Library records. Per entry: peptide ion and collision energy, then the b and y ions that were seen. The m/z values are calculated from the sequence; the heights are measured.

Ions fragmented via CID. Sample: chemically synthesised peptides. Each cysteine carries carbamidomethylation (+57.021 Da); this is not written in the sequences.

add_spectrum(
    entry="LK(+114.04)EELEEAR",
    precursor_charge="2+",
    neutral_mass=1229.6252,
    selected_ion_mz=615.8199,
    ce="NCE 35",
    peaks=[(246.156,14,"y2"),(252.624,9,"y4(2+)"),(356.229,16,"b2"),(375.199,11,"y3"),(485.272,14,"b3"),(504.241,16,"y4"),(528.764,1,"b8(2+)"),(559.278,42,"y8(2+)"),(727.398,7,"b5"),(746.368,25,"y6"),(856.441,6,"b6"),(875.411,100,"y7"),(985.484,11,"b7"),(1056.521,3,"b8"),(1117.548,1,"y8")]
)

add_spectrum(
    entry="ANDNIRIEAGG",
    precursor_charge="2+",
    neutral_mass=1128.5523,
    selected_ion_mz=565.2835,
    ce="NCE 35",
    peaks=[(186.087,4,"b2"),(204.098,13,"y3"),(301.114,6,"b3"),(301.666,1,"y6(2+)"),(333.140,6,"y4"),(358.208,1,"y7(2+)"),(399.217,4,"b7(2+)"),(415.157,5,"b4"),(446.225,15,"y5"),(463.738,18,"b8(2+)"),(472.743,4,"y9(2+)"),(499.257,80,"b9(2+)"),(528.241,100,"b5"),(529.765,15,"y10(2+)"),(602.326,54,"y6"),(684.342,22,"b6"),(715.410,11,"y7"),(797.426,24,"b7"),(829.453,12,"y8"),(926.469,63,"b8"),(944.480,19,"y9"),(997.506,14,"b9")]
)

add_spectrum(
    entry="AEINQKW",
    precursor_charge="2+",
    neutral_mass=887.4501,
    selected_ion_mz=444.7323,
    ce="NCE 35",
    peaks=[(201.087,53,"b2"),(205.097,24,"y1"),(314.171,17,"b3"),(333.192,8,"y2"),(342.687,1,"b6(2+)"),(344.692,27,"y5(2+)"),(409.214,7,"y6(2+)"),(428.214,9,"b4"),(461.251,7,"y3"),(556.273,13,"b5"),(575.294,64,"y4"),(684.367,27,"b6"),(688.378,100,"y5"),(817.420,1,"y6")]
)

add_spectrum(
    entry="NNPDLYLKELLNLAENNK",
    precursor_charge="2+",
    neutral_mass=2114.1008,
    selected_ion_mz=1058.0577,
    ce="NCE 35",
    peaks=[(326.146,2,"b3"),(375.199,17,"y3"),(441.173,3,"b4"),(504.241,29,"y4"),(514.790,1,"y9(2+)"),(554.257,1,"b5"),(575.278,48,"y5"),(600.817,1,"b10(2+)"),(643.359,3,"y11(2+)"),(657.359,2,"b11(2+)"),(688.362,35,"y6"),(699.901,16,"y12(2+)"),(714.380,3,"b12(2+)"),(717.320,9,"b6"),(770.922,3,"b13(2+)"),(781.433,1,"y13(2+)"),(802.405,100,"y7"),(806.441,2,"b14(2+)"),(830.404,4,"b7"),(837.975,7,"y14(2+)"),(870.962,3,"b15(2+)"),(895.488,34,"y15(2+)"),(915.489,72,"y8"),(927.983,9,"b16(2+)"),(944.015,10,"y16(2+)"),(958.499,30,"b8"),(985.005,5,"b17(2+)"),(1001.036,69,"y17(2+)"),(1028.573,43,"y9"),(1087.542,16,"b9"),(1157.616,64,"y10"),(1200.626,38,"b10"),(1285.711,5,"y11"),(1313.710,53,"b11"),(1398.795,44,"y12"),(1427.753,14,"b12"),(1540.837,25,"b13"),(1611.874,29,"b14"),(1740.917,18,"b15"),(1789.969,4,"y15"),(1854.960,7,"b16")]
)

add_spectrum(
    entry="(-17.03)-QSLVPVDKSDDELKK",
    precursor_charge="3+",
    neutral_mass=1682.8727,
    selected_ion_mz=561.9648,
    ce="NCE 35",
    peaks=[(312.155,3,"b3"),(411.224,5,"b4"),(539.275,1,"y9(2+)"),(637.335,100,"y11(2+)"),(686.870,1,"y12(2+)")]
)

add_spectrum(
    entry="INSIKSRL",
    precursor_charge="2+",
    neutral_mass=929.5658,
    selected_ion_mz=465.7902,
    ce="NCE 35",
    peaks=[(228.134,16,"b2"),(252.169,1,"y4(2+)"),(288.203,4,"y2"),(308.711,1,"y5(2+)"),(315.166,15,"b3"),(352.227,48,"y6(2+)"),(375.235,24,"y3"),(400.243,51,"b7(2+)"),(409.248,100,"y7(2+)"),(428.250,3,"b4"),(503.330,39,"y4"),(556.345,2,"b5"),(616.414,21,"y5"),(643.377,1,"b6"),(703.446,45,"y6"),(799.478,4,"b7"),(817.489,5,"y7")]
)